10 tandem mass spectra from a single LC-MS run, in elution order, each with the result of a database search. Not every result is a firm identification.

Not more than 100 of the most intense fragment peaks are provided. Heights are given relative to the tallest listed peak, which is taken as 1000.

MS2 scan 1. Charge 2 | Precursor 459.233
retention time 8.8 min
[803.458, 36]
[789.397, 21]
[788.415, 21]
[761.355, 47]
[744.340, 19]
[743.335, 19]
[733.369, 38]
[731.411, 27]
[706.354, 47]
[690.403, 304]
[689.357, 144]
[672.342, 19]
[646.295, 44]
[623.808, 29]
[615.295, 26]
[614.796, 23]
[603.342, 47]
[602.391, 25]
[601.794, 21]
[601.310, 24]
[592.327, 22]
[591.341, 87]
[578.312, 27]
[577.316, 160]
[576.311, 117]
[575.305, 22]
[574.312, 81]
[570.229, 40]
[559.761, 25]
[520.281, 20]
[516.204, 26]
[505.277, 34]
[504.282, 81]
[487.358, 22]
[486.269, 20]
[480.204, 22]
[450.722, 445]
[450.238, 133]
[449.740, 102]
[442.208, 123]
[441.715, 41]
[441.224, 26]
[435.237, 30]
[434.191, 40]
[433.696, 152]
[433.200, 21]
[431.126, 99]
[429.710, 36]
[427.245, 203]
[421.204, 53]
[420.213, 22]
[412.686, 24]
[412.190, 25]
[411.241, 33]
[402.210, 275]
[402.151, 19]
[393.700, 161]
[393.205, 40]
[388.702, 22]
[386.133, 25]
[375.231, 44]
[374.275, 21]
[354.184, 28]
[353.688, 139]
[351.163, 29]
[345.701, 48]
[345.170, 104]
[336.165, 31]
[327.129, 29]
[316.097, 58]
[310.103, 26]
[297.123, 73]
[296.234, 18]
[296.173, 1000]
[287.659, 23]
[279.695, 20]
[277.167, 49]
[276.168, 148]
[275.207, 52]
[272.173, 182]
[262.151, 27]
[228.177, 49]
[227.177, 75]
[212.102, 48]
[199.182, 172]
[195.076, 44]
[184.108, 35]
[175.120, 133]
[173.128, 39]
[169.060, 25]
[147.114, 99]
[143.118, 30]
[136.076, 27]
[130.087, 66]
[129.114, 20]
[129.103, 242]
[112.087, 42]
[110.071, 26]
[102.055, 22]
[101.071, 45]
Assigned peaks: -
Top candidate: none found

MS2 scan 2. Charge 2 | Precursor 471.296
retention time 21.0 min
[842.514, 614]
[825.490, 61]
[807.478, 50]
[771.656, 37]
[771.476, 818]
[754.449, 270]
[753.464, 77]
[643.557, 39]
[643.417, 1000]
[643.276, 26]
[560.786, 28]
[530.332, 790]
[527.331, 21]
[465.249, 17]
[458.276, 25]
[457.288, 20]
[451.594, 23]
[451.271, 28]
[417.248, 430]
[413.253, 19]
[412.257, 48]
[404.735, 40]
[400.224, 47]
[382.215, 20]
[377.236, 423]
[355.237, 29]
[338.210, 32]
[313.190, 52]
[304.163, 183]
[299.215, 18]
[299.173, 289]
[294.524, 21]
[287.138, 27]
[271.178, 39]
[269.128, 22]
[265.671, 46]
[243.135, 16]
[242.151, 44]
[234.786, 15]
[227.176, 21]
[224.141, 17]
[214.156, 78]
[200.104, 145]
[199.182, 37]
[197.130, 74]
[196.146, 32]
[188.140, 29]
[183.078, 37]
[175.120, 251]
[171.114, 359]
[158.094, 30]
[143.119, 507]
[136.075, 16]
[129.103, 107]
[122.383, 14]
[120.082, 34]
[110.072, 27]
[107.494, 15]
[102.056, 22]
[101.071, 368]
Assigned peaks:
- 643.417: y5
- 771.476: y6
- 530.332: y4
- 842.514: y7
- 143.119: a2
- 417.248: y3
- 377.236: y6-H2O²⁺
- 101.071: imm. Q
- 171.114: b2
- 299.173: b3
- 754.449: y6-NH3
- 175.120: y1
- 304.163: y2
- 200.104: int(AQ)
- 214.156: int(QL-CO)
- 753.464: y6-H2O
- 825.490: y7-NH3
- 313.190: int(AQL)
- 412.257: b4
- 400.224: y3-NH3
- 265.671: y4²⁺
- 242.151: int(QL)
- 271.178: a3
- 199.182: int(LL-CO)
- 158.094: y1-NH3
- 355.237: int(QLL)
- 287.138: y2-NH3
- 102.056: imm. E
- 227.176: int(LL)
- 243.135: int(LE)
Top candidate: VAQLLLER, probable
PTMs: none; Protein match: Cobalt-precorrin-7 (C15)-methyltransferase [decarboxylating]/trimethylsulfonium-tetrahydrofolate N-methyltransferase (DEACI_2573, A0A8S0WGH9); Residues: 153-160; Species: Acididesulfobacillus acetoxydans

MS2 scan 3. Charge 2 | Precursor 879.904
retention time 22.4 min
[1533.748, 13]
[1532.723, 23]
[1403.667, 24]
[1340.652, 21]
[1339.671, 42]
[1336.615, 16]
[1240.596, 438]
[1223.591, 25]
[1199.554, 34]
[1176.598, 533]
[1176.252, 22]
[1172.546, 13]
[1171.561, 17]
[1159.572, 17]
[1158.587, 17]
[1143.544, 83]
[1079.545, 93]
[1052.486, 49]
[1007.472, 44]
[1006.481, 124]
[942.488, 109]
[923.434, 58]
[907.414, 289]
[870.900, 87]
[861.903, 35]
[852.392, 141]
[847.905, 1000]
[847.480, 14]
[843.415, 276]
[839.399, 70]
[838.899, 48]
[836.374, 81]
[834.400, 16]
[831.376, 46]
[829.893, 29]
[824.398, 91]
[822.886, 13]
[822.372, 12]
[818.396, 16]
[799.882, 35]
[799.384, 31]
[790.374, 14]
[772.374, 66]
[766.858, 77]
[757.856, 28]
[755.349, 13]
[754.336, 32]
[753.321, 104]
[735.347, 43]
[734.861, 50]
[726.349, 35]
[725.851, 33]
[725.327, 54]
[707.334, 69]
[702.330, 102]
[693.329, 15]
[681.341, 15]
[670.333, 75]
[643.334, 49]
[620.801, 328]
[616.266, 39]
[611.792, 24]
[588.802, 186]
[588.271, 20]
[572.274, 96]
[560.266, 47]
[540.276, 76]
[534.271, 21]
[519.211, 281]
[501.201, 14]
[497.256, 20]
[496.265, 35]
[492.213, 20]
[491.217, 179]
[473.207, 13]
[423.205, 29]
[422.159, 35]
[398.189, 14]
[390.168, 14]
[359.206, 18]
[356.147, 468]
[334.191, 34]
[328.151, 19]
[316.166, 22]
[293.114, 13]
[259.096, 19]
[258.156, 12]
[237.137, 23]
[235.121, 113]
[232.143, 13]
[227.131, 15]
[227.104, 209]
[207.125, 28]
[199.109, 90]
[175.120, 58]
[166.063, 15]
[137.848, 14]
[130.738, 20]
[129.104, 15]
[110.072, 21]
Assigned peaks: -
Top candidate: not identified

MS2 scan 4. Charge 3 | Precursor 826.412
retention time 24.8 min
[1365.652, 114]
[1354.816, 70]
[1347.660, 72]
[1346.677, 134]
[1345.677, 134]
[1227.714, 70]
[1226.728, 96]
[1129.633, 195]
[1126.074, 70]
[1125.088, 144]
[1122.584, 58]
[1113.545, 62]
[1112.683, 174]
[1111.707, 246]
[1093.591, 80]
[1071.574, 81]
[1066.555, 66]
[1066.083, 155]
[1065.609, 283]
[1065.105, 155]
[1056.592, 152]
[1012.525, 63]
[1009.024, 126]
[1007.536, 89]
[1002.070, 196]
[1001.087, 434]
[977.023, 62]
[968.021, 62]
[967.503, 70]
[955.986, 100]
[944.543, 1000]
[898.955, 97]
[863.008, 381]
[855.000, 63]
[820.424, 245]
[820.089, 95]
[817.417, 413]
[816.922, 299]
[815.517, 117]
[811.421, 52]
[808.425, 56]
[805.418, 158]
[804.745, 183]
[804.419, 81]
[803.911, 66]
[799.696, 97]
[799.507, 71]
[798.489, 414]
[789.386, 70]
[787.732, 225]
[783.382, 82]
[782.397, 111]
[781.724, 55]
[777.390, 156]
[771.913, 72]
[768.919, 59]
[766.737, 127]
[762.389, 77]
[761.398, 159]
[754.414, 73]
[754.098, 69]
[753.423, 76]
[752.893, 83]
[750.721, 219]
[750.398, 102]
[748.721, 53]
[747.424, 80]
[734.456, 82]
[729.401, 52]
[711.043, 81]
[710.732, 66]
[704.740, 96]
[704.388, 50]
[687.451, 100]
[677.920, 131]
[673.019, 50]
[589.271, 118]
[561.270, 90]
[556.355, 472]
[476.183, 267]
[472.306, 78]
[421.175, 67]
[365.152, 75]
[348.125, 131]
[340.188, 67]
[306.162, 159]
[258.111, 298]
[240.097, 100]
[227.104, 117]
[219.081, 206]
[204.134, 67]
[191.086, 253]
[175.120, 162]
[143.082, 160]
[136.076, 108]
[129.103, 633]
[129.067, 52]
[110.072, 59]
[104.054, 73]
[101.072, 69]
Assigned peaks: -
Top candidate: none found
Some peaks fit a peptide that may have been co-isolated: SMEQIYEGAIKDPAKQGTKLLR, 3+, precursor 826.12. Ions: y1 175.120, b2 219.081, b3 348.125, b4 476.183, y6 687.451, y11 1226.728, y12 1354.816

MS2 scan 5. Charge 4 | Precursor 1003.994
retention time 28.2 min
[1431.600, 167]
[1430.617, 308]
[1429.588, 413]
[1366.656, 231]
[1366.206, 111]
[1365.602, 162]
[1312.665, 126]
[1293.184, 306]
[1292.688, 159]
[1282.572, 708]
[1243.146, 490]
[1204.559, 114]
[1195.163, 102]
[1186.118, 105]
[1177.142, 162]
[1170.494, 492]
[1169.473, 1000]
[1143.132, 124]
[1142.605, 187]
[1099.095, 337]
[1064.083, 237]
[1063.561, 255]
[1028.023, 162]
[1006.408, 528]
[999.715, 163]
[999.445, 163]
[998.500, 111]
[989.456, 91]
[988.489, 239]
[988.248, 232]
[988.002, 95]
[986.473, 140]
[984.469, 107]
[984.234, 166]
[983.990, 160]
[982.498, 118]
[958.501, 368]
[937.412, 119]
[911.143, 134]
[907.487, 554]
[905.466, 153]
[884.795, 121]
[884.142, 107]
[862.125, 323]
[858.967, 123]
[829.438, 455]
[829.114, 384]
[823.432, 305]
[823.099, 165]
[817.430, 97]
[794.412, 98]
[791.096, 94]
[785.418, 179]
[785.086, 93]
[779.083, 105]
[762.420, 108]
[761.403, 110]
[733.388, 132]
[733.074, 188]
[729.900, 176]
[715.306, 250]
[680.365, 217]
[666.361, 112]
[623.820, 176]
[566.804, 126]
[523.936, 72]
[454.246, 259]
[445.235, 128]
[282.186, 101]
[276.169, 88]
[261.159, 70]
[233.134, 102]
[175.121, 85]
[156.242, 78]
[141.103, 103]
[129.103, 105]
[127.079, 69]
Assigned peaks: -
Top candidate: no confident match

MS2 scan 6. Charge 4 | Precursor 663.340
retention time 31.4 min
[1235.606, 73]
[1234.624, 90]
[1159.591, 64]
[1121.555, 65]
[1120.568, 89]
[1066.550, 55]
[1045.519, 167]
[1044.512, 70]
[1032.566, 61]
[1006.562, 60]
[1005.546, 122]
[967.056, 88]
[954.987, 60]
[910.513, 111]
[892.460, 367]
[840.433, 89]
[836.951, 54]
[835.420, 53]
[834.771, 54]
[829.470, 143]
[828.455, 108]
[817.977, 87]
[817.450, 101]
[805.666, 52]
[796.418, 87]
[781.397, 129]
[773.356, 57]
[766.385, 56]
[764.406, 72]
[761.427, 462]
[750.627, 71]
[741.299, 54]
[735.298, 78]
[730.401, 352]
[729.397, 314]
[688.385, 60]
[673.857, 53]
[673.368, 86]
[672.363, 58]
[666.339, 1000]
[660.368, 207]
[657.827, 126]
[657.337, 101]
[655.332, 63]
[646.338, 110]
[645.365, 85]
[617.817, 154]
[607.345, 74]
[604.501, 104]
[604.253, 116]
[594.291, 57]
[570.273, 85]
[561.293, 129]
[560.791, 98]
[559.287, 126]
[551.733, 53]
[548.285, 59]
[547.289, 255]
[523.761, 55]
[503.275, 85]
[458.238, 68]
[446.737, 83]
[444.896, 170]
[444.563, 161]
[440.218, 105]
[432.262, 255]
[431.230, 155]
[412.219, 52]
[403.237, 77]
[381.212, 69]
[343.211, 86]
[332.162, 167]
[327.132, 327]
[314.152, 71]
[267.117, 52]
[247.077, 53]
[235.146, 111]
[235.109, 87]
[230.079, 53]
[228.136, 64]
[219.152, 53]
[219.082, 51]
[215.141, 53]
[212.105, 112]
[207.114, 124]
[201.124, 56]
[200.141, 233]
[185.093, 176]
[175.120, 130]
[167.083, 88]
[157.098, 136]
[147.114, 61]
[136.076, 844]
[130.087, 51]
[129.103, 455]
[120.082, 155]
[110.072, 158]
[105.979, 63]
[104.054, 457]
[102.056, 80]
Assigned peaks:
- 104.054: imm. M
- 129.103: y1-H2O
- 200.141: y2-H2O
- 120.082: imm. F
- 781.397: y6
- 561.293: y9-NH3²⁺ iso1
- 910.513: y14²⁺
- 560.791: y9-NH3²⁺
- 840.433: y20³⁺
- 967.056: y15²⁺
- 102.056: imm. E
- 607.345: y14³⁺
- 147.114: y1
- 201.124: y2-NH3
- 247.077: b2
- 835.420: b20³⁺
- 130.087: y1-NH3
- 219.082: a2
Top candidate: MDNNNELWQVRLDKIEMFRAK, favoured

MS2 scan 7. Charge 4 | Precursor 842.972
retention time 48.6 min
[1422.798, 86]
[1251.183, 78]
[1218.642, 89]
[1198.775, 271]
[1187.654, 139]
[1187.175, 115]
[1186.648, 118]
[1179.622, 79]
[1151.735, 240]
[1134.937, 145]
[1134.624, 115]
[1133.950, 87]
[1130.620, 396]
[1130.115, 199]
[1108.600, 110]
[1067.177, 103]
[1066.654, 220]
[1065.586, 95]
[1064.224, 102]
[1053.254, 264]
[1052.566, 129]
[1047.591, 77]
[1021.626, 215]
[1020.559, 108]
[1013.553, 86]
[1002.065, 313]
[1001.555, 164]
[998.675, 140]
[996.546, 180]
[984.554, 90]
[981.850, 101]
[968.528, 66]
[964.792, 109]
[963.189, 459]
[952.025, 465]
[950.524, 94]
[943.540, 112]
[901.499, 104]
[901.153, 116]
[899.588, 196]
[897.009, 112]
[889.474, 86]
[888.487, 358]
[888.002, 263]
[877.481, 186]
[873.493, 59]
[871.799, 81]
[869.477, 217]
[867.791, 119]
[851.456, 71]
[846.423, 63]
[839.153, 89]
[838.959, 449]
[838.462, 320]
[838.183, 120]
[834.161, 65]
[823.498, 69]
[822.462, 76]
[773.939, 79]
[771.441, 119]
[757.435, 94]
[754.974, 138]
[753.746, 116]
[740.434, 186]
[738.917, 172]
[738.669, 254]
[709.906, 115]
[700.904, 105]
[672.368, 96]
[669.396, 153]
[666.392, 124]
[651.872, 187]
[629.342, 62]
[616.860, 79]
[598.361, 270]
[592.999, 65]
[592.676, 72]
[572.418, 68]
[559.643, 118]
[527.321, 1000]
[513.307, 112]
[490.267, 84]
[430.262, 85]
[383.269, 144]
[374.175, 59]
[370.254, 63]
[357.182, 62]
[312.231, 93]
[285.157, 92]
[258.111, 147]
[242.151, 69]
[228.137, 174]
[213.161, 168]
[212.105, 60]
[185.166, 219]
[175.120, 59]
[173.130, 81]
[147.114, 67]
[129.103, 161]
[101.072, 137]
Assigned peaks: -
Top candidate: not identified

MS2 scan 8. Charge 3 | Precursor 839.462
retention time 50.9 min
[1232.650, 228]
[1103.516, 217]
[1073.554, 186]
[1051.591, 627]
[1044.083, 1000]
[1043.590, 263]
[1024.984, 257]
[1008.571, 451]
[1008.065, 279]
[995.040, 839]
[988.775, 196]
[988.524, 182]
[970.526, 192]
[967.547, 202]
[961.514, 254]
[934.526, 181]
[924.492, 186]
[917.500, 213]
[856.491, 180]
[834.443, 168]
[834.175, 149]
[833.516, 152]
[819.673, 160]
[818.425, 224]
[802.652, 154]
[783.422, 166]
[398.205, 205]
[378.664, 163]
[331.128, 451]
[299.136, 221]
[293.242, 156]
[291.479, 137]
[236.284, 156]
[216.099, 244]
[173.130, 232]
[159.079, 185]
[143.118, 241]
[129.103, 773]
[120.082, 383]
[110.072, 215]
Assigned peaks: -
Top candidate: no peptide assigned

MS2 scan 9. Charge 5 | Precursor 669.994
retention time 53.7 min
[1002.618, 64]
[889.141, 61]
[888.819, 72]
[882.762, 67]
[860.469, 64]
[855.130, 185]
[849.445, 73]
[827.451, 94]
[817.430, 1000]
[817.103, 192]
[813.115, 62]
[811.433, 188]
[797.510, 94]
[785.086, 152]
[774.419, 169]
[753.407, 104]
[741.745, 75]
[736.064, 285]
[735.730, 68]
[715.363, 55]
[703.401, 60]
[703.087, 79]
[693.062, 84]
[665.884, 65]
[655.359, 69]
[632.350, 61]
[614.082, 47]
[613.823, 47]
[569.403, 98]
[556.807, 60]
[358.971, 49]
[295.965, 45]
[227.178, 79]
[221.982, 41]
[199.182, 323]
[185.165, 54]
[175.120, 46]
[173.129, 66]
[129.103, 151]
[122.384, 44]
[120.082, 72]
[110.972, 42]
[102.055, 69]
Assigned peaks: -
Top candidate: unidentified

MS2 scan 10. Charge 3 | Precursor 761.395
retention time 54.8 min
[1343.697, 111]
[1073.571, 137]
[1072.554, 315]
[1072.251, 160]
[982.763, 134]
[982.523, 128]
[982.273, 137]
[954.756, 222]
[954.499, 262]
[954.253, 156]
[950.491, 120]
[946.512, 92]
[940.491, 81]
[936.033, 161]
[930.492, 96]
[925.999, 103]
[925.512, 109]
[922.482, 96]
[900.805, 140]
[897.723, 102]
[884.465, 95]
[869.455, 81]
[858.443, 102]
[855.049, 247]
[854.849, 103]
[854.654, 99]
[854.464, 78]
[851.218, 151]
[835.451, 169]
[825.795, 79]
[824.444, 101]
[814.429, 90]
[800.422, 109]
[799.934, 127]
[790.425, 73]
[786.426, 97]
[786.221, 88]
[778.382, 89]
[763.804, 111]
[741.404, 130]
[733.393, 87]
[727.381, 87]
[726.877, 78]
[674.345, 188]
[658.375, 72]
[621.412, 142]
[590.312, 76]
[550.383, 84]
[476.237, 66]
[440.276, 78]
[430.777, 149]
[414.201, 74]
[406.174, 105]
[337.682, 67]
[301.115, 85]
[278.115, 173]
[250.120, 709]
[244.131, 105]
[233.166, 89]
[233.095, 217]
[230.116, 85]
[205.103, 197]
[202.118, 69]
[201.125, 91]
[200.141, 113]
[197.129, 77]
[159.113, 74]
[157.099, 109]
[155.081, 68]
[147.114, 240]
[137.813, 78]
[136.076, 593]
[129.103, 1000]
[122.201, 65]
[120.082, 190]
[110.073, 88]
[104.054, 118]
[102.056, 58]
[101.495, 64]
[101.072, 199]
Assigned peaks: -
Top candidate: none found

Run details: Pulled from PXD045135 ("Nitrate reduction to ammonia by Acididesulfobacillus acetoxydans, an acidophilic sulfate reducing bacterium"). Sample from Acididesulfobacillus acetoxydans. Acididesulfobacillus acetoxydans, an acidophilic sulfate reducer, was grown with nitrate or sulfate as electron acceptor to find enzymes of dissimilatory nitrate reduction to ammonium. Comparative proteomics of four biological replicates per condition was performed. Conditions of this sample: strain: DSM 29876; material: cells; medium: anoxic basal medium with glycerol and yeast extract; time: mid-exponential phase; treatment: sulfate as electron acceptor (20 mM sulfate). Digest: trypsin. Run on Orbitrap Exploris 480, fragmented with HCD.